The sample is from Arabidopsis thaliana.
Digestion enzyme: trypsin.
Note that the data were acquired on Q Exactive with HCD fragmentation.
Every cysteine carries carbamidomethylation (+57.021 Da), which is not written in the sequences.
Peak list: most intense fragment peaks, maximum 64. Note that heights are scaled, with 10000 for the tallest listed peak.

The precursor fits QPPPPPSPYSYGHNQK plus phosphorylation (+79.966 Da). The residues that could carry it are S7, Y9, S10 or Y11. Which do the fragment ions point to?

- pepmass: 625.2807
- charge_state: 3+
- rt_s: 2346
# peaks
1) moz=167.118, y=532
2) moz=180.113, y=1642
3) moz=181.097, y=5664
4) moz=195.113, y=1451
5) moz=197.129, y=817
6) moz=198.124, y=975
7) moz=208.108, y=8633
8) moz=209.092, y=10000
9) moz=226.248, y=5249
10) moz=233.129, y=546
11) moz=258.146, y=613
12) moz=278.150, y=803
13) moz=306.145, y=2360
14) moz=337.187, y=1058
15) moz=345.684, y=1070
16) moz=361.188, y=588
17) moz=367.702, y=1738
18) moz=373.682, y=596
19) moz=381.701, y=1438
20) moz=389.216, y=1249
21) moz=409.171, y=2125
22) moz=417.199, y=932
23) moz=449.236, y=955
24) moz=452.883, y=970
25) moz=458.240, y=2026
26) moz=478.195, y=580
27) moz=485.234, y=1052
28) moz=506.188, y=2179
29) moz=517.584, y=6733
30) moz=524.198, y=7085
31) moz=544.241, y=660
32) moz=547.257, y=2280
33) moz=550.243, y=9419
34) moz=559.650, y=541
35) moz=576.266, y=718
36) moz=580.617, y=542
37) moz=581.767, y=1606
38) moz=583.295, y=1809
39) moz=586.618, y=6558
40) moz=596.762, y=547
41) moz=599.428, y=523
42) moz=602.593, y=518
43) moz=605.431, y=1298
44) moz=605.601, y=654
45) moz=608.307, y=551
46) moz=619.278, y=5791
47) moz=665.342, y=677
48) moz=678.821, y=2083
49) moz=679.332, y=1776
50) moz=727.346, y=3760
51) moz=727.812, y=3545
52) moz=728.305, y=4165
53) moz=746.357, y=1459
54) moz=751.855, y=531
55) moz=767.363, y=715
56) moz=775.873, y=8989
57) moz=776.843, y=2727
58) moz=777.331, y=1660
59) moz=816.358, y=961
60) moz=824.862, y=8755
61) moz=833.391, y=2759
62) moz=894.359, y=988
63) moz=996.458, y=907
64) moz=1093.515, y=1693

The site is S7, that is, QPPPPPS[+79.9663]PYSYGHNQK. S7 accounts for y9(2+) at 547.257, y8 at 996.458 and y9 at 1093.515, which Y9 cannot do. Ion evidence (y9(2+) at 547.257, y7 at 833.391 and y9 at 1093.515) fits S7, not S10. y9(2+) at 547.257, y7 at 833.391 and y9 at 1093.515: consistent with S7, not with Y11.

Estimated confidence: 99%
Annotation:
b2-17	209.092
y14(3+)	550.243
y14-98(2+)	775.873
y14(2+)	824.862
b2-18	208.108
precursor-18(3+)	619.278
y13-98(2+)	727.346
y12(2+)	727.812
y7	833.391
b3-17	306.145
y9(2+)	547.257
y12-98(2+)	678.821
y5	583.295
y9	1093.515
y10-98(2+)	581.767
y6	746.357
y3(2+)	195.113
y3	389.216
a2	198.124
y7-17	816.358
y7(2+)	417.199
y8	996.458
y2-17	258.146
y6(2+)	373.682